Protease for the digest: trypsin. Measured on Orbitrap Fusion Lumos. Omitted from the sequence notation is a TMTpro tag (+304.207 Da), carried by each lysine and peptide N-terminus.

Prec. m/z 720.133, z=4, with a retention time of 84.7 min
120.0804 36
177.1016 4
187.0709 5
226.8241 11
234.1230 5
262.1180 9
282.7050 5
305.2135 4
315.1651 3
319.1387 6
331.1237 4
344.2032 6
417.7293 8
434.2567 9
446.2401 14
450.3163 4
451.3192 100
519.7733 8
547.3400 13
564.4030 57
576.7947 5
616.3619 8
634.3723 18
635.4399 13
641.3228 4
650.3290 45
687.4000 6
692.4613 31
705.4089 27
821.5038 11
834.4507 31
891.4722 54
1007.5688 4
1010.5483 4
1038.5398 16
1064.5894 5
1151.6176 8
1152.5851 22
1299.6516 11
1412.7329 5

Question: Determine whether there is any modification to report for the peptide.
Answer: No, there is none to report.

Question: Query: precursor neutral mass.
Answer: 2876.503 Da, i.e. (m/z − 1.00728) × 4.

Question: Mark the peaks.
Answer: 451.32 = y1, 564.40 = y2, 891.47 = b6, 120.08 = imm F, 834.45 = b5, 692.46 = y4, 705.41 = b4, 1152.59 = b8, 634.37 = b3, 1038.54 = b7, 547.34 = b2, 635.44 = y3, 821.50 = y5, 1299.65 = b9, 262.12 = internal FN, 434.26 = b1, 1151.62 = y9, 616.36 = b3-H2O, 319.14 = internal GFN, 687.40 = b4-H2O, 187.07 = internal EG, 1064.59 = y8, 234.12 = internal FN-CO, 282.71 = y2^2, 1412.73 = b10, 305.21 = cleaved tag, 331.12 = internal SGGE, 1007.57 = y7, 1010.55 = a7, 315.17 = internal GTGV

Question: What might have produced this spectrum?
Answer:
1. ELSAEGFNFIGTGVSGGEEGALK, 99%

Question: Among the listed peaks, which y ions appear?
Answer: y1, y2, y3, y4, y5, y7, y8 and y9.

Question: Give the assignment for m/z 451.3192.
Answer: The peak at m/z 451.3192 is assigned to y1, which represents the last residue (K), charge 1+.